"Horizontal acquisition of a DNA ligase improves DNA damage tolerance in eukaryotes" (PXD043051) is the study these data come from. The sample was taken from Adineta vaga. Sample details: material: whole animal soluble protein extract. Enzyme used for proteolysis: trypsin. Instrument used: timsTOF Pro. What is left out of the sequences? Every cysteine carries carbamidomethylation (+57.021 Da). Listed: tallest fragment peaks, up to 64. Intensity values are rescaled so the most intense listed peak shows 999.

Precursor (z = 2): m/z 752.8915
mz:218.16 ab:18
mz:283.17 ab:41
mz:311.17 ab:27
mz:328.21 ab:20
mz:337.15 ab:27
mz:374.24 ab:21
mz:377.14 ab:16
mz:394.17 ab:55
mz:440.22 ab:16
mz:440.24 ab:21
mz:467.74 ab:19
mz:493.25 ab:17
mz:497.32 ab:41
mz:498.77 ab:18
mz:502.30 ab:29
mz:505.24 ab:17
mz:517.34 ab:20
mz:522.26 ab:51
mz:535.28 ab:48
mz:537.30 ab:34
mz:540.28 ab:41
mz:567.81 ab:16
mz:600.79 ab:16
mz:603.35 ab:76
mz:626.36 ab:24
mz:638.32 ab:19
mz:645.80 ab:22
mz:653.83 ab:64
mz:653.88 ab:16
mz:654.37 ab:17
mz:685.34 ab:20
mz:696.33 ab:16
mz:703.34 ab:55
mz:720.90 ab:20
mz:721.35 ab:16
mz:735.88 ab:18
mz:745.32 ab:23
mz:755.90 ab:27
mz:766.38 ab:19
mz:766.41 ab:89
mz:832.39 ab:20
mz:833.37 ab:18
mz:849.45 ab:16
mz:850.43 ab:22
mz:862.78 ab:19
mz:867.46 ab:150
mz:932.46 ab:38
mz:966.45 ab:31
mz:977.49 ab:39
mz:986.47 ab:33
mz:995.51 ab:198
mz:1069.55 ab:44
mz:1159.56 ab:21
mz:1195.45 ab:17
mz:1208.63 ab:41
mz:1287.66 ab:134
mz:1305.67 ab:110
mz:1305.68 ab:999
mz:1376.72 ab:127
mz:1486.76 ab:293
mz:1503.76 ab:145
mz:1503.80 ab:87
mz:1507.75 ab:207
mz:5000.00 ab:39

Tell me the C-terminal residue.
K (lysine).

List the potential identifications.
QAPGGVQTYTQNIK (99%)

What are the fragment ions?
1305.68 (y12), 995.51 (y8), 867.46 (y7), 1287.66 (y12-H2O), 1376.72 (y13), 766.41 (y6), 603.35 (y5), 394.17 (b5-NH3), 540.28 (internal PGGVQT), 1208.63 (y11), 986.47 (b10-NH3), 502.30 (y4), 850.43 (y7-NH3), 374.24 (y3), 638.32 (b7), 849.45 (y7-H2O)

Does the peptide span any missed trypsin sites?
The peptide contains none.

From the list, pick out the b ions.
b7.